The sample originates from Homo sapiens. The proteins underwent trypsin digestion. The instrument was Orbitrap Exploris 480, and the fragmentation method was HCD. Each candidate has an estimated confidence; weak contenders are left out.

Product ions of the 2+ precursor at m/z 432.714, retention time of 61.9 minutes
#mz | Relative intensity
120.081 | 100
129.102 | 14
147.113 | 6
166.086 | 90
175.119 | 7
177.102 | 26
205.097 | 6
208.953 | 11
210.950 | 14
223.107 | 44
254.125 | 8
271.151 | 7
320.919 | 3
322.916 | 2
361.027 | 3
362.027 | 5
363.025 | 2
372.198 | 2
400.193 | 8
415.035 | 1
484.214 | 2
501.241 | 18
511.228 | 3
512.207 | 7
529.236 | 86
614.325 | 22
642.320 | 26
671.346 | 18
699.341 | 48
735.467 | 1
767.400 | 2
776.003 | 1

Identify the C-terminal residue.
Phenylalanine [F].

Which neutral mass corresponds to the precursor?
Neutral mass: 863.413 Da; formula: (m/z − 1.00728) × 2.

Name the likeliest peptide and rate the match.
NREELGF
Probability: 0.98
Other contenders: -

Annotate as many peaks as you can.
- 120.081: F immonium
- 166.086: y1
- 205.097: y2-H2O
- 223.107: y2
- 254.125: b2-NH3
- 271.151: b2
- 372.198: a3
- 400.193: b3
- 501.241: a4
- 511.228: b4-H2O
- 512.207: b4-NH3
- 529.236: b4
- 614.325: a5
- 642.320: b5
- 671.346: a6
- 699.341: b6

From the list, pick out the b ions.
b2, b3, b4, b5 and b6.